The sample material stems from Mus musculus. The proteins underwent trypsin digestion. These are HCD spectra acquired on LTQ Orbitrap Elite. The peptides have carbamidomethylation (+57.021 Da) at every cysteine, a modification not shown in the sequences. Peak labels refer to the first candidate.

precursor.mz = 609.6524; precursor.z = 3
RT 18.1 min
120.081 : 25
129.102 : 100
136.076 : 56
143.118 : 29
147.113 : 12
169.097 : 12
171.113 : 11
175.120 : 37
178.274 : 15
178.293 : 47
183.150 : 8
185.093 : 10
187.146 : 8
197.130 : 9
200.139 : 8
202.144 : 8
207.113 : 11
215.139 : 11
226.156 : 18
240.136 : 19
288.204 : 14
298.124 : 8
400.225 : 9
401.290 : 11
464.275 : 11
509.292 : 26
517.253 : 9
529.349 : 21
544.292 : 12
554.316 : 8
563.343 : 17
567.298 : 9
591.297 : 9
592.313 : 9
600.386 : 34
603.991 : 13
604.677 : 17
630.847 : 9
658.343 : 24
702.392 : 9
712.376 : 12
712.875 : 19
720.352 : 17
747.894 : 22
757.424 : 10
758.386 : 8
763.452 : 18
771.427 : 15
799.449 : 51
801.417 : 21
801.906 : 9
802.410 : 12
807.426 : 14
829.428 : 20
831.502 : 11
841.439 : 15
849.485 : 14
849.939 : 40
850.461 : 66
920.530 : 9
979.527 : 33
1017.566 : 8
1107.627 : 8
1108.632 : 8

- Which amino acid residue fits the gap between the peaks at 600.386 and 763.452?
  Spacing 163.066 -> tyrosine (Y), residue mass 163.063.

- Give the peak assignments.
  y1 = 175.120; y2 = 288.204; y3 = 401.290; y4 = 529.349; y5 = 600.386; y6 = 763.452; y8 = 979.527; y9 = 1107.627; y9++ = 554.316; y13++ = 801.417; y14++ = 849.939; b2 = 226.156; b5 = 591.297; b6 = 720.352; p-NH3+++ = 603.991; imm(F) = 120.081; imm(Y) = 136.076; y9 13C = 1108.632

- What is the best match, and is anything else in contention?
  KPSMFEKESYAQILR
Confidence in the match: near certain, 99%
Other possibilities: none close

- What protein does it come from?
  Dynein light chain Tctex-type protein 2 (Dynlt2, P11985), residues 26 to 40 (other genes whose proteins hold it: 2).

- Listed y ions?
  y1, y2, y3, y4, y5, y6, y8, y9, y13 and y14.

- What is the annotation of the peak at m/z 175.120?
  The peak at m/z 175.120 belongs to y1, i.e. the last residue (R), charge 1+.

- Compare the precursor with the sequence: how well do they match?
  Since the calculated m/z is 609.6538, the error works out to -2.3 ppm.